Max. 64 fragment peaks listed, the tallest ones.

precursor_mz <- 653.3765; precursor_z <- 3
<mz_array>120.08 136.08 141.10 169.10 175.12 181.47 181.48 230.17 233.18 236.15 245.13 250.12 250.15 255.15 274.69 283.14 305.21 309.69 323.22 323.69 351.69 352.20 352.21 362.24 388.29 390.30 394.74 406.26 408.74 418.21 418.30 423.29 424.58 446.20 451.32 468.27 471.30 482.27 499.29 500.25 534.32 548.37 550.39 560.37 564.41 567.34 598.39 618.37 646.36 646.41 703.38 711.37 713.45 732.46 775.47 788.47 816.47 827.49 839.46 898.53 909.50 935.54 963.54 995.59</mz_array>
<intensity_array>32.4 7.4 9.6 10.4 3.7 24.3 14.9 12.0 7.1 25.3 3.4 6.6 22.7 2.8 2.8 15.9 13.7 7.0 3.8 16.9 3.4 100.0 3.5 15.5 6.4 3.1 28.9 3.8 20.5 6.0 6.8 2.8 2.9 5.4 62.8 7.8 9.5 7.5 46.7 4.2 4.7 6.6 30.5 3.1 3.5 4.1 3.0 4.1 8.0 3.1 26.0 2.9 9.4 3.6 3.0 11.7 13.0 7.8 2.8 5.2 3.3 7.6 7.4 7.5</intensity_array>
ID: (tmtpro)-GHFGLFPANYVK(tmtpro)
Estimated confidence: almost certain
Alternative assignments: none
Modified residues: a TMTpro tag on the N-terminus and a TMTpro tag on K12; Molecular formula: C82[13C]14H142N18[15N]4O21; Precursor mass error: +0.3 ppm; Intensity explained: 70%; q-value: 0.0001; Neutral mass: 1957.108 Da; Residues the ladder does not order: none
Identified fragments: 120.08 [immonium F] | 136.08 [immonium Y] | 141.10 [int. PA-CO] | 169.10 [int. PA] | 245.13 [int. FP] | 250.15 [b2^2] | 283.14 [int. PAN] | 305.21 [cleaved tag] | 323.69 [b3^2] | 352.20 [b4^2] | 362.24 [b1] | 408.74 [b5^2] | 446.20 [int. PANY] | 451.32 [y1] | 471.30 [a2] | 482.27 [b6^2] | 499.29 [b2] | 550.39 [y2] | 618.37 [a3] | 646.36 [b3] | 703.38 [b4] | 713.45 [y3] | 788.47 [a5] | 816.47 [b5] | 827.49 [y4] | 898.53 [y5] | 935.54 [a6] | 963.54 [b6] | 995.59 [y6]

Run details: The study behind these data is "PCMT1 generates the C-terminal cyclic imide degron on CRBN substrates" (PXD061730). Species listed for the study: Homo sapiens and Mus musculus. Sample conditions: run type: fraction series; material: hippocampus; tmt channels: wild type and Crbn knockout mice (4 each); fraction: 14. Proteins were cut into peptides with trypsin. These are HCD spectra acquired on Orbitrap Eclipse.